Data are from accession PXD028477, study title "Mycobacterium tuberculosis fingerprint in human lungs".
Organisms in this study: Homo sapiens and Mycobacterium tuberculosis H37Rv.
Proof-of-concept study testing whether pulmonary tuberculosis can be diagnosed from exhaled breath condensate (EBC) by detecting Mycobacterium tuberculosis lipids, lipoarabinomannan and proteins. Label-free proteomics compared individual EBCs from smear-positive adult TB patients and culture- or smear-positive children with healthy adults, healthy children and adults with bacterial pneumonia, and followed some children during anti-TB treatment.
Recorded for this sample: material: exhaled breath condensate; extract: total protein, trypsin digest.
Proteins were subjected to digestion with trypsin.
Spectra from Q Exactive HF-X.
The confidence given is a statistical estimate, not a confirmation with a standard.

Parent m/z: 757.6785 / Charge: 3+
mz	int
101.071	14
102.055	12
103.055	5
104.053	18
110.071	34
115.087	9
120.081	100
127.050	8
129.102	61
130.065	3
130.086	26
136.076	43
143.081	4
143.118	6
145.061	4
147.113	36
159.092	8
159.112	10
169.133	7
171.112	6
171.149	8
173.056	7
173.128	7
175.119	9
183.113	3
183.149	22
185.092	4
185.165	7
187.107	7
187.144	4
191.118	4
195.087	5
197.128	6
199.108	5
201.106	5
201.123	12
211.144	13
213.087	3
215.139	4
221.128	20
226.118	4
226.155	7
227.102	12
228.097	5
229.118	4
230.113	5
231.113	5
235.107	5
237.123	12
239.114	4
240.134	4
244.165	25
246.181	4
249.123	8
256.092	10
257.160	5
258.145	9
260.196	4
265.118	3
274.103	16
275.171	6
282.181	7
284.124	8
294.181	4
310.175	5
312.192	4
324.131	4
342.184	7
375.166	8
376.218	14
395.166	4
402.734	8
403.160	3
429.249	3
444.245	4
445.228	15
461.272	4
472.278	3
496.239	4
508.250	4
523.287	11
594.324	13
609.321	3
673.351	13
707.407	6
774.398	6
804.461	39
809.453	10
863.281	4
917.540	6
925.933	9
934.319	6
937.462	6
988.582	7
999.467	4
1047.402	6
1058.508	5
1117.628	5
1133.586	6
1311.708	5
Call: GDTFSC(cys)MVGHEALPLAFTQK (confidence 0.85)
PTMs: cysteinylation on C6; Theoretical neutral mass: 2270.0170 Da; Backbone bonds with an ion: 14 of 19; From protein: Immunoglobulin heavy constant alpha 1 (IGHA1, P01876); Location: 308-327; Species: Homo sapiens; Order not fixed by the main ion series: G1-D2, S5-V8, G9-H10
Fragment matches:
- y1 +K, 147.113
- y2 +Q, 275.171
- y3 +T, 376.218
- y4 +F, 523.287
- y5 +A, 594.324
- y6 +L, 707.407
- y7 +P, 804.461
- y7^2, 402.734
- y8 +L, 917.540
- y9 +A, 988.582
- y10 +E, 1117.628
- y12 +GH, 1311.708
- y16^2, 925.933
- y17^2 +F, 999.467
- b2 +GD, 173.056
- b3 +T, 274.103
- y1-18, 129.102
- y1-17, 130.086
- y2-18, 257.160
- y2-17, 258.145
- b3-18, 256.092
- b4-18, 403.160
- a2, 145.061
- internal-ALP, 282.181
- internal-GHE, 324.131
- internal-GHEA, 395.166
- internal-PLAF, 429.249
- imm Q, 101.071
- imm E, 102.055
- imm M, 104.053
- imm H, 110.071
- imm F, 120.081